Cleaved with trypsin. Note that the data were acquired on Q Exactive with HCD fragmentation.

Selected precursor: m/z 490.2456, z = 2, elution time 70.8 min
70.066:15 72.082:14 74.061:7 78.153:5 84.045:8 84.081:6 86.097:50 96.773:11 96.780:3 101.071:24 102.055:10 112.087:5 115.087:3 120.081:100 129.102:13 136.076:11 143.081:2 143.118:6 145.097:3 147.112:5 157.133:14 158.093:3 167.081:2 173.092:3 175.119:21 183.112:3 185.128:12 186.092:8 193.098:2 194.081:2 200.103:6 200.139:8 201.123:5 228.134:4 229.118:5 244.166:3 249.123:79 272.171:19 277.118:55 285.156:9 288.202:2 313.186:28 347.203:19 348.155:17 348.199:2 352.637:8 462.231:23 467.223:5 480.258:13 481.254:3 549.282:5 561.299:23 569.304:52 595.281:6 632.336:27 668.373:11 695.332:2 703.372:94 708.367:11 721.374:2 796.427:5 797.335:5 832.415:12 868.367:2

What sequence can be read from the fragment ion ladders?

The precursor appears at m/z 490.2456 with charge 2+; its neutral mass is 978.477 Da.

y ions, from the C-terminus, starting at water plus a proton (19.018):
y1 175.119: +156.101 = R
y3 347.203: +172.084 = a gap that may be A + T (this step gives no order)
y4 462.231: +115.028 = D
y5 561.299: +99.068 = V
y6 632.336: +71.037 = A
y7 703.372: +71.036 = A
y8 832.415: +129.043 = E
What remains between the final y ion and the whole peptide (MH+)? 147.07 = F

In the b series, reading runs from the N-terminus and begins at a proton (1.007):
b2 277.118: +276.111 = a gap that may be E + F (this step gives no order)
b3 348.155: +71.037 = A

These singly charged ions give only part of the sequence: FEAAVD{172.084}R.

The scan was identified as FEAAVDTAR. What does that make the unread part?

172.084: TA, 172.085 by calculation
Peptide mass: 978.477 Da (calculated).

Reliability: 0.99
Peak labels: {"imm. F": 120.081, "y7": 703.372, "a2": 249.123, "b2": 277.118, "y6": 632.336, "y4": 462.231, "y5": 561.299, "y1": 175.119, "y3": 347.203, "b3": 348.155, "imm. V": 72.082, "y8": 832.415, "imm. E": 102.055, "imm. E-18": 84.045, "imm. T": 74.061, "imm. R-17": 112.087, "y1-17": 158.093, "internal TA-28": 145.097, "internal TA": 173.092, "internal AA-28": 115.087, "internal AA": 143.081}